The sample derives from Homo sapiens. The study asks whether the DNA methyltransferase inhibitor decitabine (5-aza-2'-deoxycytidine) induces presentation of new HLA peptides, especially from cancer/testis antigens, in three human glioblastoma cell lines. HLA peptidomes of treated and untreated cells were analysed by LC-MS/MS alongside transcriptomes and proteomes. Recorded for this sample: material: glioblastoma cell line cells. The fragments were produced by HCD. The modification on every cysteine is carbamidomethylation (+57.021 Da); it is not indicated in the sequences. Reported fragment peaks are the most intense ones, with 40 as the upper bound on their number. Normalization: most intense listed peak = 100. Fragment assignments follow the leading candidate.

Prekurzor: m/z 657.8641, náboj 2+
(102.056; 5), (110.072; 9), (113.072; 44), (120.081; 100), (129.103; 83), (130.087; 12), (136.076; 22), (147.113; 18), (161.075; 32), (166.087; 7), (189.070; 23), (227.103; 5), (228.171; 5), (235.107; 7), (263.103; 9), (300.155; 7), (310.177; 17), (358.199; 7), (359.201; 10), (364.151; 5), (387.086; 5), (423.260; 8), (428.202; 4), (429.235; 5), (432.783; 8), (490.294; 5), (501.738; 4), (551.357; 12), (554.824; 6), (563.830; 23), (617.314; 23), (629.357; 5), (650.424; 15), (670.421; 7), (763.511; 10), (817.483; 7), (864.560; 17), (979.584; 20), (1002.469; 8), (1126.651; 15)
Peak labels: 147.113 (y1); 310.177 (y2); 423.260 (y3); 551.357 (y4); 650.424 (y5); 763.511 (y6); 864.560 (y7); 432.783 (y7++); 979.584 (y8); 490.294 (y8++); 1126.651 (y9); 563.830 (y9++); 189.070 (b2); 129.103 (y1-H2O); 130.087 (y1-NH3); 554.824 (y9-H2O++); 161.075 (a2); 228.171 (int VK); 235.107 (int FD-CO); 263.103 (int FD); 364.151 (int FDT); 429.235 (int DTLV); 120.081 (imm. F); 136.076 (imm. Y)
Putative peptide: GMFDTLVKIYK, probability 99%
Calculated monoisotopic mass: 1313.7053 Da | Matched intensity: 75% | Cleavages seen: 9 of 10 | Taxon: Homo sapiens | Measured neutral mass: 1313.714 Da